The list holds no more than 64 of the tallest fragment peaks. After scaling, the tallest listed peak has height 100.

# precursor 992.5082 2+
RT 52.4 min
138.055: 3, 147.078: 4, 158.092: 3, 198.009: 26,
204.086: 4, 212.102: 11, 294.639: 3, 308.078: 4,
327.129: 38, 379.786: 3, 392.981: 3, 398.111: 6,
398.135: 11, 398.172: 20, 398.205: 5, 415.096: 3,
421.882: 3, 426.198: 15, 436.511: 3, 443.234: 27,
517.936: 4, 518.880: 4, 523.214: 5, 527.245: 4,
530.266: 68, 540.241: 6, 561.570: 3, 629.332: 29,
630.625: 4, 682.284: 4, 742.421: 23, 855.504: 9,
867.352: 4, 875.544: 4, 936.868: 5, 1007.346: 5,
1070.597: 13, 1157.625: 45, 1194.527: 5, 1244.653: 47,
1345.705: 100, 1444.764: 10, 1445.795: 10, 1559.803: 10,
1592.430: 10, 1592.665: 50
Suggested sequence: VNPNDVTSSTNLLVSPNGR (firm)
Modifications: none
Theoretical neutral mass: 1983.0021 Da
Cleavages seen: 11 of 18
Observed mass: 1983.002 Da
Residues whose order the peaks leave open: V1-N4, T10-N11, P16-R19
Annotated peaks:
138.055: 3 = ?, 147.078: 4 = ?, 158.092: 3 = y1-NH3, 198.009: 26 = ?,
204.086: 4 = ?, 212.102: 11 = internal-NP, 294.639: 3 = ?, 308.078: 4 = ?,
327.129: 38 = internal-PND, 379.786: 3 = ?, 392.981: 3 = ?, 398.111: 6 = ?,
398.135: 11 = ?, 398.172: 20 = ?, 398.205: 5 = internal-VSPN, 415.096: 3 = ?,
421.882: 3 = ?, 426.198: 15 = internal-PNDV, 436.511: 3 = ?, 443.234: 27 = y4,
517.936: 4 = ?, 518.880: 4 = ?, 523.214: 5 = b5-NH3, 527.245: 4 = internal-PNDVT,
530.266: 68 = y5, 540.241: 6 = b5, 561.570: 3 = ?, 629.332: 29 = y6,
630.625: 4 = ?, 682.284: 4 = ?, 742.421: 23 = y7, 855.504: 9 = y8,
867.352: 4 = ?, 875.544: 4 = ?, 936.868: 5 = ?, 1007.346: 5 = ?,
1070.597: 13 = y10, 1157.625: 45 = y11, 1194.527: 5 = ?, 1244.653: 47 = y12,
1345.705: 100 = y13, 1444.764: 10 = y14, 1445.795: 10 = ?, 1559.803: 10 = y15,
1592.430: 10 = ?, 1592.665: 50 = ?

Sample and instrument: Sample: Schistosoma mansoni. The sample: material: esophageal fragment of adult worm; time: adult, 45 days after mouse infection. Enzyme: trypsin. The mass spectrometer used for acquisition was Q Exactive HF.